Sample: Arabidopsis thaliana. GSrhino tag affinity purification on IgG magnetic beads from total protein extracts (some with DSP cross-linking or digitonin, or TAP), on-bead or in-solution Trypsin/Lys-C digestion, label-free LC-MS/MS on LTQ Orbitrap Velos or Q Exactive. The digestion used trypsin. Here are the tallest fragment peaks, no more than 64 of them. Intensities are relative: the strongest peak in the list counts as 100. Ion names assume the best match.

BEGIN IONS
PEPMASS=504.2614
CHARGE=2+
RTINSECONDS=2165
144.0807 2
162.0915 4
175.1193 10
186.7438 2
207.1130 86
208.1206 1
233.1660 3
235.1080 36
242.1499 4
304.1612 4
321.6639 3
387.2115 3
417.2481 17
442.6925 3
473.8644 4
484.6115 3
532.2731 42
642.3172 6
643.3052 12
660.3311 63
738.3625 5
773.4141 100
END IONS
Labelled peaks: 175.1193 = y1, 304.1612 = y2, 417.2481 = y3, 532.2731 = y4, 660.3311 = y5, 773.4141 = y6, 387.2115 = y6 2+, 235.1080 = b2, 642.3172 = y5-H2O, 643.3052 = y5-NH3, 321.6639 = y5-H2O 2+, 207.1130 = a2, 242.1499 = int(LQ)
Call: SFLQDLER (prob. 0.50); SFIQDLER (prob. 0.50)
The sequence fits with Ile and with Leu.
Measured neutral mass: 1006.508 Da